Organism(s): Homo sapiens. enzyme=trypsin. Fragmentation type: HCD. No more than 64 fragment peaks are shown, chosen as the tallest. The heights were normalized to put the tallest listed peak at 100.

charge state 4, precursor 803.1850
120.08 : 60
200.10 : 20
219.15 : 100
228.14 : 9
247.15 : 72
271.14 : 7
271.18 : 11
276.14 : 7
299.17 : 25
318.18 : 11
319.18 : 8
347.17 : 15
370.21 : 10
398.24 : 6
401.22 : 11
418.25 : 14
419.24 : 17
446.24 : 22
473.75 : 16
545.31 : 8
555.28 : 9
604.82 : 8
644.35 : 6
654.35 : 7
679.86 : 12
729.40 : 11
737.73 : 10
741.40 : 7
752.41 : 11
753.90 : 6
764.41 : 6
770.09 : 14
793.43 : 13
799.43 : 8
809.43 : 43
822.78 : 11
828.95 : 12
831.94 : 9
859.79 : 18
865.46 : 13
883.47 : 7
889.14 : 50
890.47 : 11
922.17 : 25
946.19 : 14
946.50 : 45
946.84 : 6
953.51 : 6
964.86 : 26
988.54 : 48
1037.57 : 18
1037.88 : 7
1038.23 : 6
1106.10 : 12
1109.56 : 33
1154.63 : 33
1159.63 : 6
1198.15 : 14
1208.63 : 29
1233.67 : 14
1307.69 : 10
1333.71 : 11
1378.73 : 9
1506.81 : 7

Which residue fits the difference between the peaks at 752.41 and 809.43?
The observed gap, 57.02, agrees with the residue mass of glycine (G), 57.02.

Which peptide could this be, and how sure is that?
VFAGAVAQASPHGLQLGVQAVVYHGGYLPFR - 99%

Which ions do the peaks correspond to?
y_3	419.24
y_6	752.41
y_7	809.43
y_8	946.50
y_8^2	473.75
y_9	1109.56
y_9^2	555.28
y_10	1208.63
y_10^2	604.82
y_11	1307.69
y_11^2	654.35
y_12	1378.73
y_13	1506.81
y_13^2	753.90
y_15^2	831.94
y_19^2	1037.57
y_20^2	1106.10
y_20^3	737.73
y_21^2	1154.63
y_21^3	770.09
y_22^2	1198.15
y_23^2	1233.67
y_23^3	822.78
y_24^3	865.46
y_25^3	889.14
y_26^3	922.17
y_28^3	964.86
y_29^3	988.54
b_2	247.15
b_3	318.18
b_5	446.24
b_6	545.31
a_2	219.15
a_5	418.25
internal-AQ	200.10
internal-VQ	228.14
internal-AQA	271.14
internal-FAG	276.14
internal-VAQ	299.17
internal-FAGA	347.17
internal-AVAQ	370.21
internal-QLGV	398.24
imm(F)	120.08

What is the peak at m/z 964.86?
The peak at m/z 964.86 belongs to y_28^3, i.e. the last 28 residues (GAVAQASPHGLQLGVQAVVYHGGYLPFR), charge 3+.

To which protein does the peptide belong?
Serine protease hepsin (HPN, P05981), residues 217 to 247.